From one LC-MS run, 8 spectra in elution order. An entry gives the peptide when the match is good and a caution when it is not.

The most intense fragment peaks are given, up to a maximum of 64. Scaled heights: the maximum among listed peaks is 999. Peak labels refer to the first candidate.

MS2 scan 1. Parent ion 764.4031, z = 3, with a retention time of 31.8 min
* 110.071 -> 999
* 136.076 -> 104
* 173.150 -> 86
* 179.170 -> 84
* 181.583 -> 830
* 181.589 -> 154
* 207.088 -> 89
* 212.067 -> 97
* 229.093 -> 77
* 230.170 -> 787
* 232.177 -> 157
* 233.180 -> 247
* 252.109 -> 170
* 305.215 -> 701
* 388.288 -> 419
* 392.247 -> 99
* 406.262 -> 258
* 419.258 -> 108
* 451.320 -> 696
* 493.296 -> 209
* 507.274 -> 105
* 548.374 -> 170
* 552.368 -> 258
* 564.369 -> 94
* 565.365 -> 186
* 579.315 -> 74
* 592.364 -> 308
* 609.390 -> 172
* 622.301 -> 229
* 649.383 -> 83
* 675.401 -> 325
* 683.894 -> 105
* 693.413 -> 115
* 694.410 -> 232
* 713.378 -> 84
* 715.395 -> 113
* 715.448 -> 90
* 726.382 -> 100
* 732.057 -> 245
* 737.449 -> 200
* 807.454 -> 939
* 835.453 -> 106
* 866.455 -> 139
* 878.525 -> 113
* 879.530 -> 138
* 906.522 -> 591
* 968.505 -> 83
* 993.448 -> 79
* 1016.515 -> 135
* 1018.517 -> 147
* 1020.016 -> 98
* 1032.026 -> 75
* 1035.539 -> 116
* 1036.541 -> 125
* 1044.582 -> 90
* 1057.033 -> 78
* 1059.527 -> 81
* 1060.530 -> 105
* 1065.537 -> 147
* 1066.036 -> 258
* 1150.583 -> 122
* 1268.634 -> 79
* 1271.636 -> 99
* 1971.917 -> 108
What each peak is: 305.215 whole tag | 392.247 b1 | 451.320 y1 | 507.274 b2 | 565.365 y2 | 622.301 b3 | 694.410 y3 | 713.378 b7++ | 835.453 y9++ | 866.455 y5 | 993.448 b6
Peptide: (tmtpro)-SDDEQNK(tmtpro)GDENK(tmtpro) (0.90)
Chemical formula: C76[13C]21H158N20[15N]6O36
Protein's organism: Plasmodium falciparum
Observed mass: 2290.187 Da

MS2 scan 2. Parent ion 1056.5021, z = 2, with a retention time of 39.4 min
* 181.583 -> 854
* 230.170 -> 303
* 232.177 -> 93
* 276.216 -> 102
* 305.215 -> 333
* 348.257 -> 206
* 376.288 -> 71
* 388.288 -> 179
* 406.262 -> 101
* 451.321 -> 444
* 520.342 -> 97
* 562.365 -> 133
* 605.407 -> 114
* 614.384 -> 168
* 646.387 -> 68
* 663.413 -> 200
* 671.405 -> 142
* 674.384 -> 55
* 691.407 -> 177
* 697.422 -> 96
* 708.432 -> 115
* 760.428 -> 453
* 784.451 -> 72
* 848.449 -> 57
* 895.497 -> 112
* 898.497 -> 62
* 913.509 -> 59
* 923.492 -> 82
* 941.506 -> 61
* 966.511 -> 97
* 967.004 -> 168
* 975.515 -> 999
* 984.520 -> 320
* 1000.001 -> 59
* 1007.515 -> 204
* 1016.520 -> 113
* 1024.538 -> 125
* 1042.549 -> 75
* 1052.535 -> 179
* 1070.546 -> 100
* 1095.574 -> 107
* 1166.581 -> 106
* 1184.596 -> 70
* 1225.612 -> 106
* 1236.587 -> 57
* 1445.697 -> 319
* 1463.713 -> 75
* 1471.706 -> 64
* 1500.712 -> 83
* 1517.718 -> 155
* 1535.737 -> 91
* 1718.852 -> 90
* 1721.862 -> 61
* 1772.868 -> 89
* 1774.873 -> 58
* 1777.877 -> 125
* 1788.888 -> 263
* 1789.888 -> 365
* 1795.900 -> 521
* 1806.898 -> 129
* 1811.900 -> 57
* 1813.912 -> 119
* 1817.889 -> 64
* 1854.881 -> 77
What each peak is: 305.215 whole tag | 406.262 b1 | 451.321 y1 | 562.365 b2 | 614.384 y2 | 663.413 a3 | 674.384 b3-NH3 | 691.407 b3 | 697.422 y3-CH4SO | 760.428 b4-H2O | 913.509 a5 | 923.492 b5-H2O | 941.506 b5 | 1007.515 precursor-H3PO4++ | 1042.549 a6 | 1052.535 b6-H2O | 1070.546 b6 | 1166.581 b7-H2O | 1184.596 b7 | 1236.587 y7-H3PO4
Peptide: (tmtpro)-TRESYENS(ph)M(ox)YK(tmtpro) (0.98)
Chemical formula: C75[13C]14H141N18[15N]4O32PS
Protein's organism: Plasmodium falciparum
Observed mass: 2110.990 Da

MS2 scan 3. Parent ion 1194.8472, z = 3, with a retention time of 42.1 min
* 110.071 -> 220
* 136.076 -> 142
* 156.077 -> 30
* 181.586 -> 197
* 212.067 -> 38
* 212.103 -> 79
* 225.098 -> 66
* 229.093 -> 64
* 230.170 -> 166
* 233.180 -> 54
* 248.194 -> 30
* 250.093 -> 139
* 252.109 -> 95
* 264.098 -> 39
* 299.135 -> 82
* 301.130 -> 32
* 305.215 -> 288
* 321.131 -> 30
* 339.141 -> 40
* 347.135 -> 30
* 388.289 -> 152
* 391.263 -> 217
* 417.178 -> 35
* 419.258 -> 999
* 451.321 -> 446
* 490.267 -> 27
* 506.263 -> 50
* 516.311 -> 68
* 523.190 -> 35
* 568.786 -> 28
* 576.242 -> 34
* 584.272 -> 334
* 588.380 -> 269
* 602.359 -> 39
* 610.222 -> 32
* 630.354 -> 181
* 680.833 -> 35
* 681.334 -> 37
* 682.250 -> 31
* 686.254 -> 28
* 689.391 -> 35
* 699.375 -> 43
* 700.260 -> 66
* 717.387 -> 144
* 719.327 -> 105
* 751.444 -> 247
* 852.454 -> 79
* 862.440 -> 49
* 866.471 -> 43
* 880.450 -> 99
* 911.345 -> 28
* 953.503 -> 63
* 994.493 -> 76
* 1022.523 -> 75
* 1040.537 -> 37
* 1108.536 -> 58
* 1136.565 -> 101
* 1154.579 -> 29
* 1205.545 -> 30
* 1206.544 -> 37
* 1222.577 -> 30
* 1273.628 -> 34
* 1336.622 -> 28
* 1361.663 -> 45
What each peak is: 110.071 imm H | 136.076 imm Y | 212.103 internal-PN | 225.098 internal-SH | 229.093 internal-NN | 252.109 internal-HN | 299.135 internal-PNS | 301.130 internal-YH | 305.215 whole tag | 321.131 internal-SHN-H2O | 339.141 internal-SHN | 391.263 a1 | 419.258 b1 | 451.321 y1 | 516.311 b2 | 568.786 y7-H3PO4++ | 576.242 internal-PNSYN | 588.380 y2 | 602.359 a3 | 630.354 b3 | 680.833 y9-H3PO4++ | 681.334 y9-H3PO4++ isotope | 689.391 a4 | 699.375 b4-H2O | 717.387 b4 | 751.444 y3 | 852.454 a5 | 862.440 b5-H2O | 866.471 y4 | 880.450 b5 | 953.503 y5 | 994.493 b6 | 1022.523 y6-H3PO4 | 1108.536 b7 | 1136.565 y7-H3PO4 | 1205.545 b8-NH3 | 1206.544 b8-NH3 isotope | 1222.577 b8 | 1273.628 y8-H3PO4 | 1336.622 b9
Peptide: (tmtpro)-NPNSYNNNNNM(ox)NSYYSHNS(ph)SDYHK(tmtpro) (0.65); alternatively (tmtpro)-NPNSYNNNNNM(ox)NSYYS(ph)HNSSDYHK(tmtpro) (0.25)
Protein's organism: Plasmodium falciparum
Observed mass: 3581.520 Da

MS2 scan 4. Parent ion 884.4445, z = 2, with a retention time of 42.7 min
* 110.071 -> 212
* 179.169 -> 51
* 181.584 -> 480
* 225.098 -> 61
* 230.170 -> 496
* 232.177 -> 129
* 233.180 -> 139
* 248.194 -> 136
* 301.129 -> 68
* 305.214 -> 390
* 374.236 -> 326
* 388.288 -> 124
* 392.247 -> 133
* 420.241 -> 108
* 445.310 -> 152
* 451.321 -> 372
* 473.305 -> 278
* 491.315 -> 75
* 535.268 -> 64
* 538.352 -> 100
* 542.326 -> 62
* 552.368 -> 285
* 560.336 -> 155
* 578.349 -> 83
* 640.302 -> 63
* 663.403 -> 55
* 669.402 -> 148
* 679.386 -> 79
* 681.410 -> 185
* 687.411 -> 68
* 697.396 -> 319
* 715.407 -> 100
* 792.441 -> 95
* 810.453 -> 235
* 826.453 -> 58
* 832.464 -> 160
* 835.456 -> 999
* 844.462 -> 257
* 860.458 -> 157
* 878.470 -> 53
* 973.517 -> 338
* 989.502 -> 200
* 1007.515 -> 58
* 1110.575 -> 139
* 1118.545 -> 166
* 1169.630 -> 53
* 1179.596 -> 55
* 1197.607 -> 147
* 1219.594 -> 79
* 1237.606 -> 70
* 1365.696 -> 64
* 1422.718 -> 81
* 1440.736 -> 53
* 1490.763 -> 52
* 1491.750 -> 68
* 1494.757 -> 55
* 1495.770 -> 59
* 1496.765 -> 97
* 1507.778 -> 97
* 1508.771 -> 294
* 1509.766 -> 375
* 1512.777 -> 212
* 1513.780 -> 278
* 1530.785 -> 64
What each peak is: 110.071 imm H | 301.129 internal-HY | 305.214 whole tag | 392.247 b1 | 451.321 y1 | 473.305 b2-H2O | 491.315 b2 | 552.368 y2 | 560.336 b3-H3PO4 | 640.302 b3-H2O | 663.403 y3-H2O | 681.410 y3 | 697.396 b4-H3PO4 | 792.441 y4-H2O | 810.453 y4 | 835.456 precursor-H3PO4++ | 860.458 b5-H3PO4 | 973.517 y5 | 989.502 b6-H3PO4 | 1110.575 y6 | 1118.545 b7-H3PO4 | 1179.596 y7-H3PO4 | 1219.594 b8-H3PO4
Peptide: (tmtpro)-SVS(ph)HYEETK(tmtpro) (0.90); alternatively (tmtpro)-S(ph)VSHYEETK(tmtpro) (0.05)
Chemical formula: C62[13C]14H121N14[15N]4O27P
Protein's organism: Plasmodium falciparum
Observed mass: 1766.874 Da

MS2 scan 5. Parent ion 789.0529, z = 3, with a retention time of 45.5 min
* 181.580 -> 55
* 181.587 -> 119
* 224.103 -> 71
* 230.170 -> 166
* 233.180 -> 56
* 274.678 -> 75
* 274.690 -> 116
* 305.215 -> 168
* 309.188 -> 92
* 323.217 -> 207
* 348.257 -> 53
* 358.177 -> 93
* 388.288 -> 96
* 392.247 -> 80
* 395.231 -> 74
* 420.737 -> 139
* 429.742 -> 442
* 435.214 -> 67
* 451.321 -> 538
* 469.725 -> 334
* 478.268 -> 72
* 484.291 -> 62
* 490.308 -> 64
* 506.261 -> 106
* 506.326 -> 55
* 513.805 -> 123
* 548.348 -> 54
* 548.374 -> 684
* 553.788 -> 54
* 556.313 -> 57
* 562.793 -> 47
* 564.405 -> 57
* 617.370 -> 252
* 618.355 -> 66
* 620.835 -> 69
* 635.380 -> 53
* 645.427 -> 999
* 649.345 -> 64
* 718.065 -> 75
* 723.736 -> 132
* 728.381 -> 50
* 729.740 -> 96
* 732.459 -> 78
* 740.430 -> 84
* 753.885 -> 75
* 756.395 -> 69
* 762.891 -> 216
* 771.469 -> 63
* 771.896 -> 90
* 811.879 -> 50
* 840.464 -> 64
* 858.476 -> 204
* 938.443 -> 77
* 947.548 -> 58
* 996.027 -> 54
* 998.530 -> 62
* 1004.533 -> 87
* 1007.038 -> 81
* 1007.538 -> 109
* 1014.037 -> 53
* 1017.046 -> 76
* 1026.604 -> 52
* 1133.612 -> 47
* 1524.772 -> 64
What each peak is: -
Peptide: no reliable match
Observed mass: 2364.137 Da

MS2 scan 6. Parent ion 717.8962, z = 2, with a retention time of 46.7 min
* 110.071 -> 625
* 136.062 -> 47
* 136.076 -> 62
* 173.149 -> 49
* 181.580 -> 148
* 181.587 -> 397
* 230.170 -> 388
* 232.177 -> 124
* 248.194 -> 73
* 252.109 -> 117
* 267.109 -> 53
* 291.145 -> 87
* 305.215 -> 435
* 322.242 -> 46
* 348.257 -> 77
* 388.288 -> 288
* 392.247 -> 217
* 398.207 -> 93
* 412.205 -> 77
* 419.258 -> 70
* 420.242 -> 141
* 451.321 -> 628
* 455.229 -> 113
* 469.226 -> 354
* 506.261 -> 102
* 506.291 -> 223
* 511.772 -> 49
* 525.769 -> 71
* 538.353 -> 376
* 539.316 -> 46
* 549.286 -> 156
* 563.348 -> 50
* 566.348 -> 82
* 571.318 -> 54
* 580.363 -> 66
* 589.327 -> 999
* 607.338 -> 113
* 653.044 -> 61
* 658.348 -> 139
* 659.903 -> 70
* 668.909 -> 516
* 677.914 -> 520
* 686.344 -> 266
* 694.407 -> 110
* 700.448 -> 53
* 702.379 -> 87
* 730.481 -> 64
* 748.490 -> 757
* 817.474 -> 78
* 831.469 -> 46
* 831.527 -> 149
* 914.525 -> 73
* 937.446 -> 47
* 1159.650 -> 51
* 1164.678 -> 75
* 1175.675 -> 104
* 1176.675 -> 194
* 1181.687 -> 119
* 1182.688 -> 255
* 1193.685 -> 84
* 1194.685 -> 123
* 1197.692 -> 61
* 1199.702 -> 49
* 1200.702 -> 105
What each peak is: 305.215 whole tag | 392.247 b1 | 451.321 y1 | 506.291 b2 | 538.353 y2 | 589.327 b3-H3PO4 | 668.909 precursor-H3PO4++ | 730.481 y4-H2O | 748.490 y4 | 831.527 y5-H3PO4
Peptide: (tmtpro)-SNT(ph)PLSK(tmtpro) (0.80)
Observed mass: 1433.778 Da

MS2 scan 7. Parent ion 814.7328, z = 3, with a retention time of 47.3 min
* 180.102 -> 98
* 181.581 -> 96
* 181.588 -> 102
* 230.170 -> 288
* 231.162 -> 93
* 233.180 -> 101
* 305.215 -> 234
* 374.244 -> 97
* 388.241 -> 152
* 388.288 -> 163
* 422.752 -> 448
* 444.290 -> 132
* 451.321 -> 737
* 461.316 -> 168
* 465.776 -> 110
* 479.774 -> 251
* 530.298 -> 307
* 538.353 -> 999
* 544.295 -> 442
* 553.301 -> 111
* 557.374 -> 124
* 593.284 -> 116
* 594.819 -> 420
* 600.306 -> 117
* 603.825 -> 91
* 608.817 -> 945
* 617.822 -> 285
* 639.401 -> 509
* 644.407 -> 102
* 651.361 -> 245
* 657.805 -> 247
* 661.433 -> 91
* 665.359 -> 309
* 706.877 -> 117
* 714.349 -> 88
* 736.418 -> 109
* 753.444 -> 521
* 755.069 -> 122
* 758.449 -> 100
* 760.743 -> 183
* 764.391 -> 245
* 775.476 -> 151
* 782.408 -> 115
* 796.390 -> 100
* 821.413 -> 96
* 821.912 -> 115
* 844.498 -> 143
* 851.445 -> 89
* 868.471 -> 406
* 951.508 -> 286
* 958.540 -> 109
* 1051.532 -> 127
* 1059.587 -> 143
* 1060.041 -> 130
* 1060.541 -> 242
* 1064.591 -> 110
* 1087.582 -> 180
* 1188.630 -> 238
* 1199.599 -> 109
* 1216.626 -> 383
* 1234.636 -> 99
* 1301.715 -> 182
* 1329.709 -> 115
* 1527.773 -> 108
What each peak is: 231.162 b1++ | 305.215 whole tag | 388.241 b4++ | 422.752 b5-H3PO4++ | 451.321 y1 | 461.316 b1 | 479.774 b6-H3PO4++ | 538.353 y2 | 544.295 b7-H3PO4++ | 557.374 b2-NH3 | 593.284 b7++ | 608.817 b8-H3PO4++ | 639.401 y3 | 644.407 b3-NH3 | 657.805 b8++ | 661.433 b3 | 665.359 b9-H3PO4++ | 714.349 b9++ | 736.418 y4-NH3 | 753.444 y4 | 758.449 b4-NH3 | 775.476 b4 | 796.390 b11-H3PO4++ | 844.498 b5-H3PO4 | 851.445 y5-NH3 | 868.471 y5 | 951.508 y6-CH4SO | 958.540 b6-H3PO4 | 1064.591 y7-CH4SO | 1087.582 b7-H3PO4 | 1216.626 b8-H3PO4 | 1329.709 b9-H3PO4
Peptide: (tmtpro)-RLSNS(ph)NEELM(ox)DNTSK(tmtpro) (0.99)
Chemical formula: C84[13C]14H167N24[15N]4O39PS
Protein's organism: Plasmodium falciparum
Observed mass: 2441.177 Da

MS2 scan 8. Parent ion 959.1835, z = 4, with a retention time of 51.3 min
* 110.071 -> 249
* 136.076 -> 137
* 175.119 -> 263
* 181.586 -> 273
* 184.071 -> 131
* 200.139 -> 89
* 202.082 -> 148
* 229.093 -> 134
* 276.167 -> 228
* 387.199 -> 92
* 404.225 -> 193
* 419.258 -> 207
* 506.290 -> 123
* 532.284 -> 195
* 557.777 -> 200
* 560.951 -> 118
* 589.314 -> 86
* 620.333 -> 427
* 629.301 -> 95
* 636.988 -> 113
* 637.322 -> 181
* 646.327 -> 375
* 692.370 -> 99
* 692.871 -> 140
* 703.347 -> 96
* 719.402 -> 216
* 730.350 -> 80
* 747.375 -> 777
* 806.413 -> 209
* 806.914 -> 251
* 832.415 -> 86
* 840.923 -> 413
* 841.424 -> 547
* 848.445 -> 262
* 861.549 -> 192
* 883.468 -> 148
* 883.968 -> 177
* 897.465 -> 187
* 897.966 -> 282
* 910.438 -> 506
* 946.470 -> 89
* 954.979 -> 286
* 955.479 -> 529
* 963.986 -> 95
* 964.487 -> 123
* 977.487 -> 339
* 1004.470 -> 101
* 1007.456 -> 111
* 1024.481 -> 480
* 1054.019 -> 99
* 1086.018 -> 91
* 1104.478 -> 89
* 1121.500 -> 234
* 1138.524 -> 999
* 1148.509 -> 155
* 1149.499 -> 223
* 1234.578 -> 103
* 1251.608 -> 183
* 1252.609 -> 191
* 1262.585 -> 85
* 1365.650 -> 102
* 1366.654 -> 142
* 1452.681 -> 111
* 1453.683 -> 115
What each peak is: 110.071 imm H | 136.076 imm Y | 175.119 y1 | 184.071 internal-SN-H2O | 202.082 internal-SN | 229.093 internal-NN | 276.167 y2 | 387.199 y3-NH3 | 404.225 y3 | 419.258 b1 | 506.290 b2 | 532.284 y4 | 557.777 b7++ | 620.333 b3 | 629.301 y5-NH3 | 646.327 y5 | 692.370 b9++ | 692.871 b9++ isotope | 719.402 b4 | 730.350 y6-NH3 | 747.375 y6 | 806.413 b11++ | 806.914 b11++ isotope | 840.923 b12-H3PO4++ | 841.424 b12-H3PO4++ isotope | 848.445 b5 | 897.465 b13-H3PO4++ | 897.966 b13-H3PO4++ isotope | 910.438 y7 | 954.979 b14-H3PO4++ | 955.479 b14-H3PO4++ isotope | 977.487 b6 | 1007.456 y8-NH3 | 1024.481 y8 | 1121.500 y9-NH3 | 1138.524 y9 | 1234.578 y10-NH3 | 1251.608 y10 | 1252.609 y10 isotope | 1365.650 y11 | 1366.654 y11 isotope | 1452.681 y12 | 1453.683 y12 isotope
Peptide: (tmtpro)-NSNVEEHLRNNS(ph)IDM(ox)NNSNINNYTNQQTR (0.99)
Chemical formula: C144[13C]7H243N50[15N]2O61PS
Observed mass: 3832.705 Da

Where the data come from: Sample from Plasmodium falciparum 3D7. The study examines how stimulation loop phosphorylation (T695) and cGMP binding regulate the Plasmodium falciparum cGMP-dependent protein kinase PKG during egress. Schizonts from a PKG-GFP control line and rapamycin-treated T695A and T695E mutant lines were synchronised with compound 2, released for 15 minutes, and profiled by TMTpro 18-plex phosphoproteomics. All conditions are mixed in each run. Saponin-lysed schizonts, urea extraction, LysC/trypsin digestion, TMTpro 18-plex labelling, SMOAC (TiO2 and Fe-NTA) phosphopeptide enrichment, high-pH reversed-phase fractionation; nanoLC on 50 cm EASY-Spray column, Orbitrap DDA with HCD MS2 and SPS MS3. Conditions of this sample: strain: 3D7; material: schizonts; treatment: compound 2 for 2 h then washout for 15 min; extract: phosphopeptides (SMOAC TiO2 and Fe-NTA), high pH reversed-phase fraction; tmt mix: PKG-GFP control, pkg T695A and pkg T695E lines (rapamycin treated), 3 biological x 2 technical replicates; fraction: 4. The sample was digested using trypsin. Acquired on Orbitrap Eclipse with HCD.